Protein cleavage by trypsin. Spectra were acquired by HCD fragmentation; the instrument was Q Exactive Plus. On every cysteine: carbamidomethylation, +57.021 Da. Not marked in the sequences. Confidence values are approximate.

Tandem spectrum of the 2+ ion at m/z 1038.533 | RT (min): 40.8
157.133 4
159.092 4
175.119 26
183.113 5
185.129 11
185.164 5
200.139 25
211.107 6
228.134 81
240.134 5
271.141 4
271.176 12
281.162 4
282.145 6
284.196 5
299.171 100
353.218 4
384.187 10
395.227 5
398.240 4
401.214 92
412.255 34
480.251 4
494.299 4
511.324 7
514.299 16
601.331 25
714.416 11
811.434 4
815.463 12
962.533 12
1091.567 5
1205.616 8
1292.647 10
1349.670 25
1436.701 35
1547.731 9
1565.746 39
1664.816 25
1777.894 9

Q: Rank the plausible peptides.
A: NLALVESGSNEFTLSIPER - 99%

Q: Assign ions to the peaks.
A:
m/z 299.171: b3
m/z 401.214: y3
m/z 228.134: b2
m/z 1565.746: y14
m/z 1436.701: y13
m/z 412.255: b4
m/z 175.119: y1
m/z 1664.816: y15
m/z 200.139: a2
m/z 1349.670: y12
m/z 601.331: y5
m/z 514.299: y4
m/z 815.463: y7
m/z 271.176: a3
m/z 962.533: y8
m/z 185.129: int(LA)
m/z 714.416: y6
m/z 1292.647: y11
m/z 384.187: y3-NH3
m/z 1777.894: y16
m/z 1547.731: y14-H2O
m/z 1205.616: y10
m/z 511.324: b5
m/z 282.145: b3-NH3
m/z 211.107: b2-NH3
m/z 284.196: int(ALV)
m/z 1091.567: y9
m/z 395.227: b4-NH3
m/z 281.162: b3-H2O
m/z 157.133: int(LA-CO)
m/z 494.299: b5-NH3

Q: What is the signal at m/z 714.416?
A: m/z: 714.416 | Ion: y6 | Description: the last 6 residues (LSIPER), charge 1+